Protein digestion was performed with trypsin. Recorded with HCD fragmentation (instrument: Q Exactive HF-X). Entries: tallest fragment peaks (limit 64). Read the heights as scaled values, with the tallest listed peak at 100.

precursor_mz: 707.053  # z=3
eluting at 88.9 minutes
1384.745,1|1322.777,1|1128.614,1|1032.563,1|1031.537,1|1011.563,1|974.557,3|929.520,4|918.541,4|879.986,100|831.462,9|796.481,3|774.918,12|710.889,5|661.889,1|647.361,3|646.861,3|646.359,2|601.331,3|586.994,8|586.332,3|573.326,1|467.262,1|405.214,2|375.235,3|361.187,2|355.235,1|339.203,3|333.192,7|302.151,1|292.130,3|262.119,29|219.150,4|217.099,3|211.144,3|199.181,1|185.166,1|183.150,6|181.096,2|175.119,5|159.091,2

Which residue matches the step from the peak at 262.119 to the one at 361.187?
The peaks are 99.068 apart, matching valine (V) with residue mass 99.068.

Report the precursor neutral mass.
2118.137 Da, obtained as 3 × (m/z − 1.00728).

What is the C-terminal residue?
R = arginine.

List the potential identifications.
GGFVPLQQFLQRFPEISR
Certainty: confident, 99%
Runners-up: none

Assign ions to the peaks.
y_1 (175.119); int(PL-CO) (183.150); int(PL) (211.144); b_3 (262.119); a_4 (333.192); int(PLQ) (339.203); b_4 (361.187); y_3 (375.235); int(PLQQ) (467.262); y_9^2 (573.326); y_5 (601.331); y_10^2 (646.861); y_10^2 M+1 (647.361); y_11^2 (710.889); y_12^2 (774.918); y_13^2 (831.462); y_14^2 (879.986); y_8 (1032.563); y_9-NH3 (1128.614)

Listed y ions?
y1, y3, y5, y8, y9, y10, y11, y12, y13 and y14.

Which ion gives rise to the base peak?
m/z: 879.986 | Ion: y_14^2 | Description: the last 14 residues (PLQQFLQRFPEISR), charge 2+